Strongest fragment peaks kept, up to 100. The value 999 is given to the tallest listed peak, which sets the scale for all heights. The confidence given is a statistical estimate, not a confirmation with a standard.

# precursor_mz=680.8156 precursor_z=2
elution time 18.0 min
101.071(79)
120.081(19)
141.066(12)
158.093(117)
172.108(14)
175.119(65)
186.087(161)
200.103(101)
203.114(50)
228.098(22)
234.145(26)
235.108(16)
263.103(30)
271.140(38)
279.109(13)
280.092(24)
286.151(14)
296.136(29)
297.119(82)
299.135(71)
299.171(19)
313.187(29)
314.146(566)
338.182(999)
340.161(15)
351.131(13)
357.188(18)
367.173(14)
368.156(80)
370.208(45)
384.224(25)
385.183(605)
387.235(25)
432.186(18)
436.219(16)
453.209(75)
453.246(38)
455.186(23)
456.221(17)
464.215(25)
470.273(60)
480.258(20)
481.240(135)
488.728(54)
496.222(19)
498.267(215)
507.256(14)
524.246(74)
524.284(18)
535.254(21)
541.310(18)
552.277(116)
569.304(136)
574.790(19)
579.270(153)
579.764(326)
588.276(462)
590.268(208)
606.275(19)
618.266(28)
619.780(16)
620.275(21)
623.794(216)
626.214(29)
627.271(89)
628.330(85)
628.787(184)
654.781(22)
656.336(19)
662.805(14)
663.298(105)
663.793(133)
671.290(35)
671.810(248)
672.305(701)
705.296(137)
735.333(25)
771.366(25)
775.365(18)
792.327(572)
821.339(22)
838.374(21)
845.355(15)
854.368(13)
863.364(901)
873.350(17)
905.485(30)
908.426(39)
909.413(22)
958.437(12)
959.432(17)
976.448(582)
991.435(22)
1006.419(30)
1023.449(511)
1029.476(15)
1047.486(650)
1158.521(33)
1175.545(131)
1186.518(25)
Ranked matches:
  NAQALASDHDYR [0.99]
Modified residues: none; Calculated mass: 1359.6167 Da; Precursor error: -0.1 ppm; Observed mass: 1359.617 Da
Labelled peaks:
101.071 immonium Q
158.093 a2
172.108 internal AQ-CO
175.119 y1
186.087 b2
200.103 internal AQ
271.140 internal AQA
286.151 a3
296.136 b3-H2O
297.119 b3-NH3
313.187 internal QAL
314.146 b3
338.182 y2
357.188 a4
367.173 b4-H2O
368.156 b4-NH3
384.224 internal AQAL
385.183 b4
432.186 y7(2+)
453.209 y3
470.273 a5
480.258 b5-H2O
481.240 b5-NH3
488.728 y8(2+)
498.267 b5
524.246 y9(2+)
541.310 a6
552.277 b6-NH3
569.304 b6
579.270 y10-H2O(2+)
579.764 y10-NH3(2+)
588.276 y10(2+)
590.268 y4
623.794 y11(2+)
656.336 b7
671.810 p-H2O(2+)
672.305 p-NH3(2+)
705.296 y5
771.366 b8
792.327 y6
845.355 y7-H2O
863.364 y7
908.426 b9
958.437 y8-H2O
976.448 y8
1006.419 b10-NH3
1023.449 b10
1029.476 y9-H2O
1047.486 y9
1158.521 y10-NH3
1175.545 y10
1186.518 b11

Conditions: Sample details: run type: standard. The experiment used HCD for fragmentation. These are synthetic peptides, not a digest.